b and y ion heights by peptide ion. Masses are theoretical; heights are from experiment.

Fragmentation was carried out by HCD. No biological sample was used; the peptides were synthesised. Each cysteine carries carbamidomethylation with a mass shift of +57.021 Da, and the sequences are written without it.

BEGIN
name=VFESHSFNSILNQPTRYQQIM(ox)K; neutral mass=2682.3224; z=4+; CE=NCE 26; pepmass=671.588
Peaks
1261.621 -- 264 [b11]
1180.614 -- 266 [y9]
1148.537 -- 930 [b10]
1042.533 -- 382 [y17++]
1035.453 -- 1912 [b9]
999.017 -- 94 [y16++]
948.421 -- 518 [b8]
925.483 -- 697 [y15++]
868.462 -- 1334 [y14++]
862.092 -- 4138 [y21+++]
851.415 -- 156 [b15++]
834.378 -- 368 [b7]
826.413 -- 79 [y6]
824.946 -- 1096 [y13++]
813.069 -- 4382 [y20+++]
770.055 -- 961 [y19+++]
768.404 -- 10000 [y12++]
752.365 -- 448 [b13++]
741.044 -- 563 [y18+++]
711.862 -- 5767 [y11++]
688.336 -- 143 [b12++]
687.310 -- 251 [b6]
666.347 -- 139 [y16+++]
663.349 -- 468 [y5]
654.840 -- 1451 [y10++]
631.314 -- 202 [b11++]
600.278 -- 112 [b5]
590.811 -- 4224 [y9++]
574.772 -- 358 [b10++]
550.299 -- 161 [y13+++]
542.284 -- 90 [y8++]
535.291 -- 195 [y4]
518.230 -- 1085 [b9++]
512.605 -- 391 [y12+++]
474.910 -- 108 [y11+++]
474.714 -- 409 [b8++]
407.232 -- 212 [y3]
394.210 -- 131 [y9+++]
376.187 -- 108 [b3]
294.148 -- 566 [y2]
247.144 -- 1287 [b2]
147.113 -- 349 [y1]
END

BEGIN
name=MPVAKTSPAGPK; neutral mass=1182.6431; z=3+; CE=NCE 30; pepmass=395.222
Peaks
955.557 -- 936 [y10]
856.489 -- 6724 [y9]
785.452 -- 2629 [y8]
715.381 -- 35 [b7]
657.357 -- 6904 [y7]
628.349 -- 32 [b6]
556.309 -- 3154 [y6]
527.301 -- 5771 [b5]
526.809 -- 10000 [y11++]
478.282 -- 4045 [y10++]
469.277 -- 6416 [y5]
428.748 -- 3374 [y9++]
399.206 -- 250 [b4]
393.229 -- 2102 [y8++]
372.224 -- 1375 [y4]
358.194 -- 68 [b7++]
329.182 -- 152 [y7++]
328.169 -- 533 [b3]
314.678 -- 23 [b6++]
301.187 -- 2495 [y3]
278.658 -- 220 [y6++]
244.166 -- 1671 [y2]
235.142 -- 2299 [y5++]
229.101 -- 362 [b2]
147.113 -- 657 [y1]
END

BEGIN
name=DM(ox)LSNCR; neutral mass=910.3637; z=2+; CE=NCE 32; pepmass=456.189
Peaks
649.309 -- 10000 [y5]
536.225 -- 8667 [y4]
449.193 -- 1826 [y3]
376.154 -- 208 [b3]
335.150 -- 662 [y2]
263.070 -- 4170 [b2]
175.119 -- 2720 [y1]
END

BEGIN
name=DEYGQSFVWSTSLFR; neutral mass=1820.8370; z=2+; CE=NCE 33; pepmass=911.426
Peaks
1414.711 -- 2959 [y12]
1357.690 -- 977 [y11]
1229.631 -- 6606 [y10]
1142.599 -- 4006 [y9]
995.531 -- 5537 [y8]
896.462 -- 10000 [y7]
710.383 -- 4802 [y6]
680.252 -- 465 [b6]
623.351 -- 1628 [y5]
522.303 -- 1028 [y4]
435.271 -- 567 [y3]
408.140 -- 1046 [b3]
322.187 -- 925 [y2]
245.077 -- 3987 [b2]
175.119 -- 2812 [y1]
END

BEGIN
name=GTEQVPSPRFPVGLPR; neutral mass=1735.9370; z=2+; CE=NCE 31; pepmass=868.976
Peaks
1465.780 -- 3992 [b14]
1222.705 -- 2866 [y11]
840.465 -- 945 [y15++]
789.941 -- 1326 [y14++]
725.420 -- 10000 [y13++]
638.398 -- 1274 [y6]
611.856 -- 3604 [y11++]
519.814 -- 1116 [y9++]
515.246 -- 2720 [b5]
416.178 -- 4224 [b4]
272.172 -- 3647 [y2]
175.119 -- 3733 [y1]
END

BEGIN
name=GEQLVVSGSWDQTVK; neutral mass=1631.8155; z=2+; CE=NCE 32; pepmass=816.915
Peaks
1318.700 -- 610 [y12]
1205.616 -- 3733 [y11]
1106.548 -- 10000 [y10]
1007.479 -- 8652 [y9]
920.447 -- 4045 [y8]
863.426 -- 690 [y7]
590.314 -- 1511 [y5]
527.282 -- 1912 [b5]
475.287 -- 1600 [y4]
428.214 -- 4324 [b4]
315.130 -- 7979 [b3]
187.071 -- 2278 [b2]
147.113 -- 905 [y1]
END

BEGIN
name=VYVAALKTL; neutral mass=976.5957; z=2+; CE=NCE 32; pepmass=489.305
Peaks
878.535 -- 777 [y8]
846.508 -- 167 [b8]
715.471 -- 3538 [y7]
616.403 -- 3713 [y6]
545.366 -- 1573 [y5]
504.282 -- 379 [b5]
474.329 -- 1248 [y4]
433.245 -- 265 [b4]
362.207 -- 1122 [b3]
361.245 -- 3577 [y3]
263.139 -- 10000 [b2]
233.150 -- 991 [y2]
132.102 -- 707 [y1]
END

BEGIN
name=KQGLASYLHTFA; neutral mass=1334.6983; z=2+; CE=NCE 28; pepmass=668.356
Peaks
1207.611 -- 1072 [y11]
1099.589 -- 466 [b10]
1079.552 -- 2505 [y10]
1022.531 -- 357 [y9]
998.542 -- 2313 [b9]
909.446 -- 1370 [y8]
861.483 -- 2996 [b8]
838.409 -- 1085 [y7]
751.377 -- 443 [y6]
748.399 -- 490 [b7]
623.833 -- 3379 [b11++]
604.309 -- 626 [y11++]
588.314 -- 880 [y5]
585.336 -- 258 [b6]
550.298 -- 10000 [b10++]
499.775 -- 5195 [b9++]
498.303 -- 717 [b5]
475.230 -- 2260 [y4]
427.266 -- 582 [b4]
338.171 -- 1061 [y3]
257.161 -- 806 [b2]
237.123 -- 737 [y2]
END

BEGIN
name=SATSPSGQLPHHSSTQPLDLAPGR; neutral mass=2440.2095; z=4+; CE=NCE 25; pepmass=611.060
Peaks
1048.038 -- 457 [y20++]
1021.500 -- 335 [b20++]
999.511 -- 349 [y19++]
964.958 -- 1044 [b19++]
907.445 -- 351 [b18++]
838.478 -- 2844 [y8]
806.913 -- 624 [y15++]
802.377 -- 4712 [b16++]
761.721 -- 1259 [y22+++]
758.387 -- 630 [y14++]
756.373 -- 348 [b23+++]
741.425 -- 981 [y7]
738.347 -- 999 [b15++]
728.038 -- 2229 [y21+++]
699.027 -- 6030 [y20+++]
681.336 -- 419 [b20+++]
644.307 -- 448 [b13++]
643.641 -- 417 [b19+++]
628.341 -- 10000 [y6]
605.299 -- 782 [b18+++]
600.791 -- 226 [b12++]
567.604 -- 247 [b17+++]
538.278 -- 196 [y15+++]
535.253 -- 615 [b16+++]
513.314 -- 3472 [y5]
419.743 -- 5737 [y8++]
400.230 -- 3464 [y4]
347.156 -- 647 [b4]
329.193 -- 5161 [y3]
260.124 -- 1323 [b3]
175.119 -- 578 [y1]
165.100 -- 602 [y3++]
159.076 -- 2761 [b2]
END

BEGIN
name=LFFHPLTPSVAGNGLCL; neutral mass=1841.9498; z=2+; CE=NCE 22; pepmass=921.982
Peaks
1582.805 -- 60 [y15]
1551.832 -- 4666 [b15]
1438.748 -- 945 [b14]
1435.736 -- 127 [y14]
1381.726 -- 1427 [b13]
1298.677 -- 459 [y13]
1267.683 -- 696 [b12]
1210.662 -- 2625 [b11]
1139.625 -- 2296 [b10]
1088.541 -- 651 [y11]
1040.556 -- 351 [b9]
987.493 -- 2688 [y10]
890.440 -- 68 [y9]
865.440 -- 97 [y16++]
856.472 -- 5532 [b7]
803.408 -- 389 [y8]
791.906 -- 424 [y15++]
776.420 -- 2378 [b15++]
755.424 -- 1111 [b6]
719.878 -- 4333 [b14++]
704.340 -- 2040 [y7]
691.367 -- 478 [b13++]
642.340 -- 93 [b5]
633.302 -- 1887 [y6]
605.835 -- 179 [b11++]
576.281 -- 452 [y5]
545.287 -- 1082 [b4]
462.238 -- 635 [y4]
408.228 -- 110 [b3]
405.217 -- 635 [y3]
292.133 -- 10000 [y2]
261.160 -- 273 [b2]
END

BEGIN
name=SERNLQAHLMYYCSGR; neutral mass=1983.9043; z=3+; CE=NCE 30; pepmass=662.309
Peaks
1049.454 -- 4480 [y8]
936.370 -- 7651 [y7]
877.393 -- 272 [b14++]
805.330 -- 5449 [y6]
799.406 -- 5200 [b7]
728.369 -- 1907 [b6]
672.330 -- 1120 [b11++]
642.266 -- 2761 [y5]
600.310 -- 363 [b5]
593.760 -- 1296 [y9++]
590.798 -- 2544 [b10++]
525.278 -- 6729 [b9++]
479.203 -- 1069 [y4]
468.736 -- 10000 [b8++]
364.688 -- 348 [b6++]
175.119 -- 431 [y1]
END

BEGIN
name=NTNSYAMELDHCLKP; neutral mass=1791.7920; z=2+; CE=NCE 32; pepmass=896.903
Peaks
1677.736 -- 175 [b14]
1577.709 -- 1207 [y13]
1549.641 -- 1576 [b13]
1463.666 -- 2041 [y12]
1436.557 -- 1348 [b12]
1376.634 -- 2705 [y11]
1276.526 -- 648 [b11]
1213.570 -- 5757 [y10]
1142.533 -- 3918 [y9]
1011.493 -- 2551 [y8]
882.450 -- 1669 [y7]
839.882 -- 771 [y14++]
839.372 -- 479 [b14++]
789.358 -- 737 [y13++]
782.314 -- 292 [b7]
769.366 -- 1531 [y6]
732.336 -- 317 [y12++]
688.820 -- 309 [y11++]
654.339 -- 3862 [y5]
651.273 -- 870 [b6]
607.289 -- 452 [y10++]
580.236 -- 544 [b5]
517.280 -- 1538 [y4]
417.173 -- 3704 [b4]
357.250 -- 246 [y3]
330.141 -- 1359 [b3]
244.166 -- 3059 [y2]
216.098 -- 10000 [b2]
116.071 -- 1204 [y1]
END

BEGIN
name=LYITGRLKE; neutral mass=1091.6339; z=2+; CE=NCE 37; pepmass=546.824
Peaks
979.557 -- 2610 [y8]
945.588 -- 106 [b8]
817.493 -- 3147 [b7]
816.494 -- 10000 [y7]
704.409 -- 2505 [b6]
703.410 -- 9536 [y6]
602.362 -- 2317 [y5]
545.341 -- 96 [y4]
491.286 -- 55 [b4]
490.282 -- 228 [y8++]
409.250 -- 127 [b7++]
408.751 -- 499 [y7++]
390.239 -- 128 [b3]
389.239 -- 155 [y3]
352.708 -- 62 [b6++]
352.208 -- 187 [y6++]
277.155 -- 3740 [b2]
276.155 -- 380 [y2]
148.060 -- 775 [y1]
END